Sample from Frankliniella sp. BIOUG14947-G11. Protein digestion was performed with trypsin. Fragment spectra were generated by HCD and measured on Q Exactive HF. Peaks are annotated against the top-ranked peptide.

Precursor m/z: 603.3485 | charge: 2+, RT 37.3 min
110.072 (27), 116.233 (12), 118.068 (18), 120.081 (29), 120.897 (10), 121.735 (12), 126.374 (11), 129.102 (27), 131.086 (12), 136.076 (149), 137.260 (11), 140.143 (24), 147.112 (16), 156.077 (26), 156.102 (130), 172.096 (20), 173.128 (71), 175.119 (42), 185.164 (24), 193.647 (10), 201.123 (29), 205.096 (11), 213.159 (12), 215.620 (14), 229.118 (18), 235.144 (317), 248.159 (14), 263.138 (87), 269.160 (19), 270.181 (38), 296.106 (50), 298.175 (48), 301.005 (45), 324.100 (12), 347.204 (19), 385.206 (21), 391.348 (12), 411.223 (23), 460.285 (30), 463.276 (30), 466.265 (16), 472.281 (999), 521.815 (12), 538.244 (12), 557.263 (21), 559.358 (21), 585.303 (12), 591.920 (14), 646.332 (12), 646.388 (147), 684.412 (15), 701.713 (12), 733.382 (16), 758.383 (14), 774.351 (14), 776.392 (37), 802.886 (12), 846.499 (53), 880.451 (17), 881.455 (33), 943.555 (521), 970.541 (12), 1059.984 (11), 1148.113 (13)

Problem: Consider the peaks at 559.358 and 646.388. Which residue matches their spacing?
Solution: Peak-to-peak difference 87.030; matches serine (S), residue mass 87.032.

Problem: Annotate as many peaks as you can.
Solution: y8++ at 472.281; y8 at 943.555; a2 at 235.144; imm(Y) at 136.076; y6 at 646.388; b2 at 263.138; y7 at 846.499; int(PK(+72.02)) at 298.175; y1 at 175.119; int(PK(+72.02)-CO) at 270.181; y8-H2O++ at 463.276; y4 at 460.285; int(VI-CO) at 185.164; y5 at 559.358; int(PK(+72.02)S) at 385.206; y3 at 347.204; int(VI) at 213.159; y9++ at 521.815

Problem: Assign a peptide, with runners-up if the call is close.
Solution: {"YVPK(+72.02)SVIATR": "90%"}

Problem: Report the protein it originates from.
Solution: Protein yellow-like (LOC113218104, A0A6J1TMQ6, Frankliniella occidentalis), residues 88 to 97; the same sequence is also encoded elsewhere (other genes: 1).

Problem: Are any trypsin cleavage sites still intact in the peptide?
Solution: Count: 0.